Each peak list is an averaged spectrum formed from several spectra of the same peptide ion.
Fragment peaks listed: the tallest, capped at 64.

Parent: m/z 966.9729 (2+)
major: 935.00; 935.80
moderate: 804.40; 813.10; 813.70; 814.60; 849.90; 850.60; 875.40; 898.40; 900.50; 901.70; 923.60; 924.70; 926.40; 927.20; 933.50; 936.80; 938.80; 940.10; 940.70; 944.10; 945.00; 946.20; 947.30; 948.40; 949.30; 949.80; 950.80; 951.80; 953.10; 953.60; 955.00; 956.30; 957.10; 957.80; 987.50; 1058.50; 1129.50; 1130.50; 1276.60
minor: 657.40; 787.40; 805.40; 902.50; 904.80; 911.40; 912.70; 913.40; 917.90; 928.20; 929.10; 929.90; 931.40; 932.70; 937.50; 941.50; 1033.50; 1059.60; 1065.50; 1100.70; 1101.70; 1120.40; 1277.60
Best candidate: SFGNNHFAASSPLM[+15.9949]APLR (highly likely)
Modifications: oxidation on M14 | Chemical formula: C85H129N25O25S | Calculated mass: 1931.9312 Da | Bond coverage: 7 of 17 | From protein: UDP-glucuronosyltransferase 1A6 (Ugt1a6, P08430) | Residues: 92-109 | Organism: Rattus norvegicus
Fragment assignments: 900.50 [y8]; 987.50 [y9]; 1058.50 [y10]; 1129.50 [y11]; 1276.60 [y12]; 923.60 [y17++]; 804.40 [b7]; 875.40 [b8]; 946.20 [b9]; 1033.50 [b10]; 1120.40 [b11]; 787.40 [b7-NH3]; 805.40 [b7 13C]; 947.30 [b9 13C]; 1059.60 [y10 13C]; 1130.50 [y11 13C]; 1277.60 [y12 13C]

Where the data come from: Sample from Rattus norvegicus. Fragmented using CID. Fragment m/z values are accurate only to about 0.5.